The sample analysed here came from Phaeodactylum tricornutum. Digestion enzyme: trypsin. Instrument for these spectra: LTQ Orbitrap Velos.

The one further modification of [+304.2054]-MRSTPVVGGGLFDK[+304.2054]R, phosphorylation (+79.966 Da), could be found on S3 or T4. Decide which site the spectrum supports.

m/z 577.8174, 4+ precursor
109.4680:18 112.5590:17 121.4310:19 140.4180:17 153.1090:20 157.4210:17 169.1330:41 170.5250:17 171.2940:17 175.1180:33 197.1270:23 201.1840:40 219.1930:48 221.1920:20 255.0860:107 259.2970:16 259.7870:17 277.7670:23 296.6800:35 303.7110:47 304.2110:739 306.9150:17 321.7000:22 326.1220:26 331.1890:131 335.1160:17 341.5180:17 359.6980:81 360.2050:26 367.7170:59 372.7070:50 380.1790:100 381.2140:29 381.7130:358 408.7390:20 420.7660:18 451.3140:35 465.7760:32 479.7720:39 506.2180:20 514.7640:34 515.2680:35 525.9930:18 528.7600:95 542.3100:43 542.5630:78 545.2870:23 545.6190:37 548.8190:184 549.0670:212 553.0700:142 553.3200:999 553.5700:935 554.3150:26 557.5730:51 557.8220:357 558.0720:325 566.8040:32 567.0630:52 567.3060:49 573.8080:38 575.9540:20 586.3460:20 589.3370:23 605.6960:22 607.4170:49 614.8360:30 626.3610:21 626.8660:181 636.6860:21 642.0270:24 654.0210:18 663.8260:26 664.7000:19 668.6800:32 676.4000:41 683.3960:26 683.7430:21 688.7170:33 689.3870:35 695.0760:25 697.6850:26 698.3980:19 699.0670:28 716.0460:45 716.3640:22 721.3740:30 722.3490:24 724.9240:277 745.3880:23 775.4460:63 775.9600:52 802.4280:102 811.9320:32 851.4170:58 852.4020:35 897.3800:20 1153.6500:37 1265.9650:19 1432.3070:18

Modification at S3 explains b3++ at 380.1790 and y12++ at 775.4460; modification at T4 does not. The site turns out to be S3: [+304.2054]-MRS[+79.9663]TPVVGGGLFDK[+304.2054]R.

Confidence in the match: probable, 95%
Fragment ions:
mz,ion
169.13,PV-CO internal
175.12,y1
197.13,PV internal
296.68,b2++
304.21,y2++
331.19,b3-H3PO4++
380.18,b3++
381.71,b4-H3PO4++
479.77,b6-H3PO4++
528.76,b6++
548.82,y7++
553.32,precursor-H3PO4++++
553.57,precursor-H3PO4++++ M+1
557.82,b8-H3PO4++
607.42,y2
614.84,b10-H3PO4++
626.87,y9++
663.83,b10++
676.40,y10++
724.92,y11++
775.45,y12++
802.43,b13-H3PO4++
851.42,b13++
1153.65,y8